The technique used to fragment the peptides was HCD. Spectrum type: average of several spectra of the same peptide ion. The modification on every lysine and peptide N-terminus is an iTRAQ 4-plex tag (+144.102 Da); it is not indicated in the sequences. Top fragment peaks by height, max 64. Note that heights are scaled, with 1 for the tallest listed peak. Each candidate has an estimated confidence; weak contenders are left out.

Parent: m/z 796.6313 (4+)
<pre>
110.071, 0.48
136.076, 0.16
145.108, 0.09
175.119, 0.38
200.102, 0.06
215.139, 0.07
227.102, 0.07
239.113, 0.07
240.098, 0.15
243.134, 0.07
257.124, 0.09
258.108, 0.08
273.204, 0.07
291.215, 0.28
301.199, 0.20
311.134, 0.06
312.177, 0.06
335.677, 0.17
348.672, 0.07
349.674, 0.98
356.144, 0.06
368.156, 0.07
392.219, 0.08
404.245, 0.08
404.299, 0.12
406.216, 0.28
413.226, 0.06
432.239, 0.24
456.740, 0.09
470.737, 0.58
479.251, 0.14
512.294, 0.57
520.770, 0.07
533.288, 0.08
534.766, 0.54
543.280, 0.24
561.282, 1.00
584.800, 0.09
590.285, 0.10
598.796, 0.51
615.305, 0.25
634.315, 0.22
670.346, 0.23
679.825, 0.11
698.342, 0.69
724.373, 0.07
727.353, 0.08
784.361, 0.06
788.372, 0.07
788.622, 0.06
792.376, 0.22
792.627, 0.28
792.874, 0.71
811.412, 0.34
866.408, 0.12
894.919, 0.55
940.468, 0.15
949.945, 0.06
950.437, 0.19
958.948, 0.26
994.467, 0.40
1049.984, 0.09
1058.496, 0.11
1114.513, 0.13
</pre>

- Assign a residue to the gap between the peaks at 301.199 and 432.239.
  A difference of 131.040 is observed; it matches methionine (M), residue mass 131.040.

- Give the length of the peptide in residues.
  Number of residues: 26.

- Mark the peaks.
  110.071 is H immonium, 145.108 is whole tag, 175.119 is y1, 200.102 is internal-QA, 215.139 is internal-LE-CO, 227.102 is internal-PE, 239.113 is internal-TH, 240.098 is internal-EQ-H2O, 243.134 is internal-LE, 257.124 is internal-QQ, 258.108 is internal-EQ, 273.204 is a2, 301.199 is b2, 312.177 is y2, 349.674 is b5++, 356.144 is internal-PEE, 404.245 is a3, 406.216 is b6++, 413.226 is y3, 432.239 is b3, 470.737 is b7++, 512.294 is y4, 533.288 is a4, 534.766 is b8++, 561.282 is b4, 590.285 is b9-NH3++, 598.796 is b9++, 615.305 is y10++, 634.315 is b10++, 670.346 is a5, 679.825 is y11++, 698.342 is b5, 724.373 is y6, 784.361 is y13-NH3++, 792.376 is p-NH3++++, 792.627 is p-NH3++++ M+1, 792.874 is y13++, 866.408 is y14++, 894.919 is y15++, 940.468 is b7, 949.945 is y16-H2O++, 950.437 is y16-NH3++, 958.948 is y16++, 994.467 is y17++, 1049.984 is y18-NH3++, 1058.496 is y18++

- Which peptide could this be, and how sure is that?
  GVMEHLEQQAQGFPEEFRDSPDVTHR, very strong

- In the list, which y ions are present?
  y1, y2, y3, y4, y6, y10, y11, y13, y14, y15, y16, y17 and y18.

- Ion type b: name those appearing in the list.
  b2, b3, b4, b5, b6, b7, b8, b9 and b10.

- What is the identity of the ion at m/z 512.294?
  The signal at m/z 512.294 is annotated y4: the last 4 residues (VTHR), charge 1+.